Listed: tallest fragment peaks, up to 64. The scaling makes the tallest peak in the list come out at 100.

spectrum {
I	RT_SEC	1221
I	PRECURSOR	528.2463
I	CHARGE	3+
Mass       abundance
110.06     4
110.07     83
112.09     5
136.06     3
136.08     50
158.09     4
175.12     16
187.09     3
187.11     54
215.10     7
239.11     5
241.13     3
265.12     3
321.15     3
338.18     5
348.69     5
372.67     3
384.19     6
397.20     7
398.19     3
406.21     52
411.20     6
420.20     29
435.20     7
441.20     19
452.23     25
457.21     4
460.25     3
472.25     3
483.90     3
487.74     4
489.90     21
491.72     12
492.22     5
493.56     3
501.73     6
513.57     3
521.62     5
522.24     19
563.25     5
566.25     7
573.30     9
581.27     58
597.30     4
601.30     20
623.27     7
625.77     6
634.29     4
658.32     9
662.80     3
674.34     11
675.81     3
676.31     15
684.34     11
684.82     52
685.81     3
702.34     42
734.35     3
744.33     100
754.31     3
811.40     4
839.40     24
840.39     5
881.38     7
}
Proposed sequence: DVTRETHYENYR [firm]
Modifications: none
Calculated mass: 1581.7172 Da
Bond coverage: 11 of 11
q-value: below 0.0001
Measured neutral mass: 1581.717 Da
Order not fixed by the main ion series: none
Explained peaks: 110.07 immonium H, 112.09 immonium R-NH3, 136.08 immonium Y, 158.09 y1-NH3, 175.12 y1, 187.11 a2, 215.10 b2, 239.11 internal TH, 321.15 y2-NH3, 338.18 y2, 372.67 y5^2+, 411.20 b7-H2O^2+, 420.20 b7^2+, 435.20 y3-NH3, 441.20 y6^2+, 452.23 y3, 472.25 b4, 489.90 y11^3+, 491.72 y7^2+, 501.73 b8^2+, 522.24 prec-H2O^3+, 563.25 y4-H2O, 566.25 b9^2+, 573.30 a5, 581.27 y4, 601.30 b5, 623.27 b10^2+, 625.77 y9-NH3^2+, 634.29 y9^2+, 674.34 a6, 675.81 y10-H2O^2+, 676.31 y10-NH3^2+, 684.34 b6-H2O, 684.82 y10^2+, 702.34 b6, 734.35 y11^2+, 744.33 y5, 839.40 b7, 881.38 y6

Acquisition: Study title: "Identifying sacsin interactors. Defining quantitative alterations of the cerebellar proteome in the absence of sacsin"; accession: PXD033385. Species listed for the study: Homo sapiens and Mus musculus. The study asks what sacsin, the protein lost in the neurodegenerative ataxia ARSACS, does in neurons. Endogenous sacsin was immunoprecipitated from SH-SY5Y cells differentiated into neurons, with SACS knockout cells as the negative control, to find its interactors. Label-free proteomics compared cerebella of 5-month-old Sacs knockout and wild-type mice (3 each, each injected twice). Sample conditions: strain: C57BL/6; material: cerebellum; genotype: Sacs knockout; extract: whole tissue lysate (8 M urea); method: Orbitrap Exploris 480. Proteins were cut into peptides with trypsin. The fragments were produced by HCD.